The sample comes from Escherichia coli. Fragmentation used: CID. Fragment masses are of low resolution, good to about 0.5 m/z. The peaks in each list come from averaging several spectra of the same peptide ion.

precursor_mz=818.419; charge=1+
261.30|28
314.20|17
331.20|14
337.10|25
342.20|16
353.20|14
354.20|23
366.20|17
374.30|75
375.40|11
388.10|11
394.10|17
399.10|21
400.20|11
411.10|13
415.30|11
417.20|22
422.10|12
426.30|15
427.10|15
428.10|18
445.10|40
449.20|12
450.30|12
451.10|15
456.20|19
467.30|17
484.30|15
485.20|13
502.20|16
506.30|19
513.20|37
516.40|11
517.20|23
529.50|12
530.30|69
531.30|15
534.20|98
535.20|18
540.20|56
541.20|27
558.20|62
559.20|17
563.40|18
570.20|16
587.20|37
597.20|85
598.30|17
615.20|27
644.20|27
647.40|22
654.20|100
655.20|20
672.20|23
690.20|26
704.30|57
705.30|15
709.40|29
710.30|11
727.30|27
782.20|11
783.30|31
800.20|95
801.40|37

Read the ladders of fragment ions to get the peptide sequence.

For precursor m/z 818.419 and charge 1+: neutral mass 817.412 Da.

The y-ion series, read from the C-terminus, with a start of 19.018 (water plus a proton):
y(n) 374.30: +355.28 = a gap, not read here
y(n) 534.20: +159.90 = a gap that may be C + G (this step gives no order)
y(n) 704.30: +170.10 = a gap that may be A + V, or G + L/I (this step gives no order)
MH+ - last y ion: 114.12 = perhaps N, or G + G

b series read N-terminus first; origin at a proton (1.007):
b(n) 445.10: +444.09 = a gap, not read here
b(n) 558.20: +113.10 = L/I
b(n) 615.20: +57.00 = G
b(n) 672.20: +57.00 = G
Last b ion to whole peptide (MH+, less water): 128.21 = K/Q

The steps fix [114.12][170.10][159.90]LGG(K/Q), where a mass stands for residues that they leave open. Leu and Ile weigh the same, so both are written L.

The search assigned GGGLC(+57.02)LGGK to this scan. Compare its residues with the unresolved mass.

- GG: calculated 114.043, observed 114.12
- GL: calculated 170.106, observed 170.10
- C(+57.02): calculated 160.031, observed 159.90
Its calculated mass is 817.412 Da, and the precursor gives 817.412.

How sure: 99%
Fragment annotation:
- 374.30: y4
- 375.40: y4 iso1
- 445.10: b5
- 530.30: a6
- 534.20: y5
- 535.20: y5 iso1
- 540.20: b6-H2O
- 541.20: b6-H2O iso1
- 558.20: b6
- 559.20: b6 iso1
- 587.20: a7
- 597.20: b7-H2O
- 598.30: b7-H2O iso1
- 615.20: b7
- 654.20: b8-H2O
- 655.20: b8-H2O iso1
- 672.20: b8
- 704.30: y7
- 705.30: y7 iso1